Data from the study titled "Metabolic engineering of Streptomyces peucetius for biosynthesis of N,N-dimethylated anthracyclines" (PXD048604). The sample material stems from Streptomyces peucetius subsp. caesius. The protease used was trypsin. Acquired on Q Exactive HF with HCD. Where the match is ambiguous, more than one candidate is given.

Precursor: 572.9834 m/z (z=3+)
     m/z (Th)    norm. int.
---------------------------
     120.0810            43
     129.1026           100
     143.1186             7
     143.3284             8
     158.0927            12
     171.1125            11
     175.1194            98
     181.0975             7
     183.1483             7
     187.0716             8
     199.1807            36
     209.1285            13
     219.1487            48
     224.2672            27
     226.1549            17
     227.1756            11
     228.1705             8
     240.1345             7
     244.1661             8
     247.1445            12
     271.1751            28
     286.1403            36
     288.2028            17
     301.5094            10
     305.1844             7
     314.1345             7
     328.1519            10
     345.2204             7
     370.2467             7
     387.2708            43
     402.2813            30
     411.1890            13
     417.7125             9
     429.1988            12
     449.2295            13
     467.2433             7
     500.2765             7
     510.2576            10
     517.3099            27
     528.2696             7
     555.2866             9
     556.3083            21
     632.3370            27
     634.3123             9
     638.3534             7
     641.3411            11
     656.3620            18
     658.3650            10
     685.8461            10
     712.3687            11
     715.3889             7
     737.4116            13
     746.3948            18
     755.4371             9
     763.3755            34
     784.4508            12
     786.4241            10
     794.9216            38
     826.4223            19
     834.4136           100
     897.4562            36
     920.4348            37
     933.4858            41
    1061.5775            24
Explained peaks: 143.1186: VA-CO internal, 158.0927: y1-NH3, 171.1125: VA internal, 175.1194: y1, 209.1285: b2-NH3, 226.1549: b2, 228.1705: VK internal, 328.1519: PTE internal, 402.2813: y3, 417.7125: y7²⁺, 429.1988: PTET internal, 467.2433: y8²⁺, 517.3099: y4, 528.2696: PTETV internal, 632.3370: y5, 638.3534: b6-H2O, 656.3620: b6, 746.3948: y13²⁺, 763.3755: y6, 784.4508: b7, 794.9216: y14²⁺, 834.4136: y7, 933.4858: y8, 1061.5775: y9
Best candidate: KPTETVKVAMDDKVR - confident, 99%
Modifications: none; Formula: C73H129N21O24S; Theoretical neutral mass: 1715.9240 Da; Intensity explained: 44%; Neutral mass: 1715.928 Da; Order taken from the database: T3-V6, K13-V14